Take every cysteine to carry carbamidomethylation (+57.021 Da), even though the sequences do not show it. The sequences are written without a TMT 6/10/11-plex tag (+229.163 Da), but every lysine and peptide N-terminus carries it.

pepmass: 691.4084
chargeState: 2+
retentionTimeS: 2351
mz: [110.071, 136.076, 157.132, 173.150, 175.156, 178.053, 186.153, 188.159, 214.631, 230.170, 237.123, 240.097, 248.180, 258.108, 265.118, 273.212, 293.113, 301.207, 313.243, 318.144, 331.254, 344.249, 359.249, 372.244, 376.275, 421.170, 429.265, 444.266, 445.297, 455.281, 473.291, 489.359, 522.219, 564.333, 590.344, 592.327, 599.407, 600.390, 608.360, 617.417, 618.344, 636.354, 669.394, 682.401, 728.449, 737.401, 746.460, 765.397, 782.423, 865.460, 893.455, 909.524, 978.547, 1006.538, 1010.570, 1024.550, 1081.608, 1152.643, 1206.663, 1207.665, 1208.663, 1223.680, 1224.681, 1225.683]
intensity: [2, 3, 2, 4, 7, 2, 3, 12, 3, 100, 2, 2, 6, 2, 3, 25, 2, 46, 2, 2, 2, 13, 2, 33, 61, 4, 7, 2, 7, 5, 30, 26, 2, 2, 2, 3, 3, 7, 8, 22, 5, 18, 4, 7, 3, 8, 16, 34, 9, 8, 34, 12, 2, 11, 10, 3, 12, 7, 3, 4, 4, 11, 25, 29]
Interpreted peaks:
- 376.275: y1 +K
- 489.359: y2 +I
- 617.417: y3 +Q
- 746.460: y4 +E
- 909.524: y5 +Y
- 1010.570: y6 +T
- 1081.608: y7 +A
- 301.207: b1 +A
- 372.244: b2 +A
- 473.291: b3 +T
- 636.354: b4 +Y
- 765.397: b5 +E
- 893.455: b6 +Q
- 1006.538: b7 +I
- 359.249: y1-NH3
- 599.407: y3-H2O
- 600.390: y3-NH3
- 728.449: y4-H2O
- 455.281: b3-H2O
- 618.344: b4-H2O
- 273.212: a1
- 344.249: a2
- 445.297: a3
- 608.360: a4
- 737.401: a5
- 865.460: a6
- 978.547: a7
- 682.401: prec-H2O^2
- 237.123: TY-CO internal
- 240.097: EQ-H2O internal
- 258.108: EQ internal
- 265.118: TY internal
- 293.113: YE internal
- 421.170: YEQ internal
- 522.219: TYEQ internal
- 136.076: immonium Y
- 230.170: cleaved tag
Call: AATYEQIK
Confidence in the match: 0.99
Modifications: only the fixed ones
Chemical formula: C57[13C]8H106N12[15N]2O18
Calculated monoisotopic mass: 1380.8019 Da
Error: +0.3 ppm
Matched intensity: 79%
Backbone bonds with an ion: 7 of 7
Measured neutral mass: 1380.802 Da
Order not shown by the fragments: none

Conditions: Cleaved with trypsin.